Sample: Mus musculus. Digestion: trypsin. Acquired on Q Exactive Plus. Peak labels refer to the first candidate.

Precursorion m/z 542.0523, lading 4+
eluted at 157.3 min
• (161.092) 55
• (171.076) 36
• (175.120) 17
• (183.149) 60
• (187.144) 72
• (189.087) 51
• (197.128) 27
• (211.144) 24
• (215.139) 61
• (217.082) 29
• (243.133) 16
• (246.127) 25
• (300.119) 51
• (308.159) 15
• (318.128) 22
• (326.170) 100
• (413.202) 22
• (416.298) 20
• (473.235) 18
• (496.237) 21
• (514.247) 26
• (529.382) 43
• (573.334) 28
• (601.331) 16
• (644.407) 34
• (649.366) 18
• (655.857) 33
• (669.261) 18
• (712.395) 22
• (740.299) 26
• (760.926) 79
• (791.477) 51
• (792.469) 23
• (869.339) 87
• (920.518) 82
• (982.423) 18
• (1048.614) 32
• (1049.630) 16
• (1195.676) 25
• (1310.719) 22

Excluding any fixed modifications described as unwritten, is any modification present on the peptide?
No, there is none to report.

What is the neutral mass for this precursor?
Multiplying (m/z − 1.00728) by 4 gives a neutral mass of 2164.180 Da.

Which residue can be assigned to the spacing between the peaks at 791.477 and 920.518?
The observed gap, 129.041, agrees with the residue mass of glutamate (E), 129.043.

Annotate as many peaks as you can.
161.092 is a2, 171.076 is b2-H2O, 183.149 is internal-LP-CO, 187.144 is internal-LT-CO, 189.087 is b2, 197.128 is internal-LT-H2O, 211.144 is internal-LP, 215.139 is internal-LT, 217.082 is internal-SE, 243.133 is internal-EL, 300.119 is b3-H2O, 318.128 is b3, 326.170 is internal-PLD, 413.202 is b4-H2O, 416.298 is y3, 473.235 is internal-PLDF, 514.247 is b5-H2O, 529.382 is y4, 601.331 is internal-PLDFK, 644.407 is y5, 655.857 is y10 2+, 712.395 is y11 2+, 760.926 is y12 2+, 791.477 is y6, 920.518 is y7, 1048.614 is y8, 1195.676 is y9, 1310.719 is y10

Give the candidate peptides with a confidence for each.
TSELTLPLDFKEFDLLRK
Match confidence: confident, 99%
Competing matches: -

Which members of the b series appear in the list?
b2 and b3.

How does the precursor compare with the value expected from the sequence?
By calculation the m/z is 542.0518, which means an error of +1.0 ppm.